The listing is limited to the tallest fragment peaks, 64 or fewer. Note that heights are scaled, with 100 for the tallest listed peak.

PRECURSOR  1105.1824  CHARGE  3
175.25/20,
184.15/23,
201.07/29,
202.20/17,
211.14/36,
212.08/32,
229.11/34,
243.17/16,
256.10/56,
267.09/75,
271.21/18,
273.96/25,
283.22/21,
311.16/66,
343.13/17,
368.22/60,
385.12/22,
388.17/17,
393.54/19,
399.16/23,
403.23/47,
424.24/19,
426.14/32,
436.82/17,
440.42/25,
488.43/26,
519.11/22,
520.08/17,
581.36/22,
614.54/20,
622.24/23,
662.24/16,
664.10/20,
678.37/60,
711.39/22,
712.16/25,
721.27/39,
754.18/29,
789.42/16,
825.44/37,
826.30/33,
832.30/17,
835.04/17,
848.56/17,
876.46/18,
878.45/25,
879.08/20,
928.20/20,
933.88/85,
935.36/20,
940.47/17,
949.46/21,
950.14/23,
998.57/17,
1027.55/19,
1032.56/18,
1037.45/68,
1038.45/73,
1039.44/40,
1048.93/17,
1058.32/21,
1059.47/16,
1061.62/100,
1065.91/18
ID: SSVELPPYSGTLC(cam)SIQAEDELPDAGQEHQR - 90%
Chemical formula: C139H217N39O53S | Monoisotopic mass: 3312.5205 Da | Precursor mass error: +1.5 ppm | Explained intensity: 23% | Bond coverage: 8 of 29 | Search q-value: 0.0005 | From protein: Isoform 2 of Ubiquitin carboxyl-terminal hydrolase 10 (Usp10, P52479-2) | Organism: Mus musculus
Peak annotations: 933.88 -> y25+++ | 1037.45 -> y9+ | 256.10 -> b3-H2O+ | 403.23 -> b4+ | 825.44 -> y7+ | 754.18 -> y6+ | 273.96 -> b3+ | 440.42 -> y3+ | 385.12 -> b4-H2O+ | 175.25 -> y1+ or b2+ | 940.47 -> y8+

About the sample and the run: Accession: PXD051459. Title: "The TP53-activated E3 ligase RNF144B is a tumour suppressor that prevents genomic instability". The sample is from Mus musculus. Recorded for this sample: material: oncogene-expressing (E1A, HRas G12V) mouse embryonic fibroblasts; genotype: Rnf144b knockdown (shRNA); medium: DMEM with 10% FBS. Proteolysis: trypsin. Peptides were fragmented with HCD and the spectra were recorded on Orbitrap Eclipse. The fragment scans are low resolution (about ±0.5 m/z).